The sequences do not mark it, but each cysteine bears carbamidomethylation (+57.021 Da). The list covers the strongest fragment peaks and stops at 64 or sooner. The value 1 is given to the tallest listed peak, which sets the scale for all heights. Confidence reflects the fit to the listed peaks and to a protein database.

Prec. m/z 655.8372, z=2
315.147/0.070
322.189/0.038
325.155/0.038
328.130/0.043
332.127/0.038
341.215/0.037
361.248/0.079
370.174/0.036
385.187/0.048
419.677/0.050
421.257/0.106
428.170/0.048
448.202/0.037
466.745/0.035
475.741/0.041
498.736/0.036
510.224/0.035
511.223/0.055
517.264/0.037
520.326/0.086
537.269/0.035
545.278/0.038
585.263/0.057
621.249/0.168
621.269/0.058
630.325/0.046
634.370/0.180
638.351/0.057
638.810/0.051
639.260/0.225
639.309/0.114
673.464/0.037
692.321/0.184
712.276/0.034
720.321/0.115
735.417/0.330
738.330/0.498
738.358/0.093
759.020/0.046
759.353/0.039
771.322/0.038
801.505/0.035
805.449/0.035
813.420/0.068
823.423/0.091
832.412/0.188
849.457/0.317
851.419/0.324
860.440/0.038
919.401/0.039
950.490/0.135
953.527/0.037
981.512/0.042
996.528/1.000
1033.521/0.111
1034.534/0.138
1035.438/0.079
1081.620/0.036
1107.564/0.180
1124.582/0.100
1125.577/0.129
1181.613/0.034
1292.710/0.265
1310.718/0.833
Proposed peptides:
1) WQFNTNVVFR 0.99
Modifications: none
Monoisotopic mass: 1309.6568 Da
Precursor mass error: +2.4 ppm
Bond coverage: 8 of 9
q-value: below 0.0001
Measured neutral mass: 1309.660 Da
Ion assignments: 996.528 is y8, 735.417 is y6, 849.457 is y7, 634.370 is y5, 1107.564 is y9-NH3, 1125.577 is y9 iso1, 421.257 is y3, 1124.582 is y9, 520.326 is y4, 315.147 is b2, 322.189 is y2

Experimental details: Cleavage enzyme: trypsin. Recorded on timsTOF Pro.